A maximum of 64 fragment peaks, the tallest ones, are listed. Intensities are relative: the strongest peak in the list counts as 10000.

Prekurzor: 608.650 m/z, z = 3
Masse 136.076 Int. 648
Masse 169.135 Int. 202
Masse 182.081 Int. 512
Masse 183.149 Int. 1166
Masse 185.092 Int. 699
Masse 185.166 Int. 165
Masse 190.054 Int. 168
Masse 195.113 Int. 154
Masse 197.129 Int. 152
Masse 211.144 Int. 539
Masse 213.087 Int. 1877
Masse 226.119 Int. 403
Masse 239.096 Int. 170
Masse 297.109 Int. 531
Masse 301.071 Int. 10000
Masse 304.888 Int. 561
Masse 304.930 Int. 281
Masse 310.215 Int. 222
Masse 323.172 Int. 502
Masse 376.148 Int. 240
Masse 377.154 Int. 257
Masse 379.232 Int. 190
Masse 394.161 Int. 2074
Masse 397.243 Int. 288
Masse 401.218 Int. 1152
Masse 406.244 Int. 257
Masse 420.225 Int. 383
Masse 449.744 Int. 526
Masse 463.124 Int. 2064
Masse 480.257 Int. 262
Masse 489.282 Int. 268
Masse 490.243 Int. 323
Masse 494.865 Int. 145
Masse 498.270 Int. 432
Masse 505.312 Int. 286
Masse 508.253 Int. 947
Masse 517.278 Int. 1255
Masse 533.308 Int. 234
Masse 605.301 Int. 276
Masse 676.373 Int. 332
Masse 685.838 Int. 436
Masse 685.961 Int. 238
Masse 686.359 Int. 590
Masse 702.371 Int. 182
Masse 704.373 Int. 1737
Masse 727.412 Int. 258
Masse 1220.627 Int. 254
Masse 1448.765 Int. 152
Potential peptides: {"EGAHLPVPPPPQPIPDY": 0.99}
Modified residues: none
Formula: C86H126N20O24
Explained intensity: 37%
Bonds covered: 9 of 16
Observed mass: 1822.928 Da
Annotation: imm. Y (136.076), y1 (182.081), y2 (297.109), int. LPV (310.215), int. PPQ (323.172), y3-H2O (376.148), b4-H2O (377.154), y3 (394.161), b8 2+ (401.218), int. PPPQ (420.225), b9 2+ (449.744), a5 (480.257), b5-H2O (490.243), b10 2+ (498.270), b5 (508.253), int. PPPPQ (517.278), int. PPQPI (533.308), b6 (605.301), b7-H2O (686.359), b7 (704.373)

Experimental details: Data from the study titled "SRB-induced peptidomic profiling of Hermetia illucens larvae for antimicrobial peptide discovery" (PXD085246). Sample species: Hermetia illucens. The study looks for antimicrobial peptides that black soldier fly larvae make when challenged with the sulfate-reducing bacterium Desulfovibrio vulgaris. Fifth-instar larvae injected with D. vulgaris were compared with untreated control larvae by peptidomics, and upregulated peptides were screened as antimicrobial candidates. Conditions of this sample: material: whole larvae; time: fifth-instar larvae, 24 h after challenge; treatment: untreated control; extract: 8 M urea lysate, ultrafiltration filtrate (peptides). The samples were not digested with a protease. Precursors were fragmented using HCD; instrument: Q Exactive HF-X.